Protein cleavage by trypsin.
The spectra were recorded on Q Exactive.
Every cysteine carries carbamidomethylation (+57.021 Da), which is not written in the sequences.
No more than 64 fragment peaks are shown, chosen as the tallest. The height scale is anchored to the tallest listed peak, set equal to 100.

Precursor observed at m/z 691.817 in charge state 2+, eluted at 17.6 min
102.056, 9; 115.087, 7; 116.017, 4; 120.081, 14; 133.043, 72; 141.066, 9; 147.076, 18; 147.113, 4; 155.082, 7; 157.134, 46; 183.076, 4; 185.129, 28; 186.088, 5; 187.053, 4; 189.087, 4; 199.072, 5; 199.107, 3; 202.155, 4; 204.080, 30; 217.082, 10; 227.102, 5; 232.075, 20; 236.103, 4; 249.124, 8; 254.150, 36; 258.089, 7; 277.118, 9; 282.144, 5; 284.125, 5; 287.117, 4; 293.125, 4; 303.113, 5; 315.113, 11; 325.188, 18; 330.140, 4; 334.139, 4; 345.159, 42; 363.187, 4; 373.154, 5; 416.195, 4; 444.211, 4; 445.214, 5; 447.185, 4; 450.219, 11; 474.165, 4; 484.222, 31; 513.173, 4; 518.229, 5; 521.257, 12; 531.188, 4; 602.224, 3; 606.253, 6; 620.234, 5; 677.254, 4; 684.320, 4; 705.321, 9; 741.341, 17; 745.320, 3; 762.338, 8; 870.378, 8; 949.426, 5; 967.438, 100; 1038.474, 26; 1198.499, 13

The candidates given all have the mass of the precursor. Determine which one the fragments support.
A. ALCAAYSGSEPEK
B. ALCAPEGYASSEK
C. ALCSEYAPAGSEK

Best fit: B
Matched b and y ions stand at 8 for A, 14 for B and 6 for C.

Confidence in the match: firm
Matched peaks: 102.056 = imm(E), 133.043 = imm(C(cam)), 147.113 = y1, 157.134 = a2, 185.129 = b2, 189.087 = internal SE-CO, 199.072 = internal SE-H2O, 199.107 = internal PE-CO, 204.080 = internal CA-CO, 217.082 = internal SE, 227.102 = internal PE, 232.075 = internal CA, 284.125 = internal PEG, 345.159 = b3, 363.187 = y3, 416.195 = b4, 447.185 = internal PEGY, 450.219 = y4, 484.222 = y9²⁺, 521.257 = y5, 684.320 = y6, 741.341 = y7, 870.378 = y8, 949.426 = y9-H2O, 967.438 = y9, 1038.474 = y10, 1198.499 = y11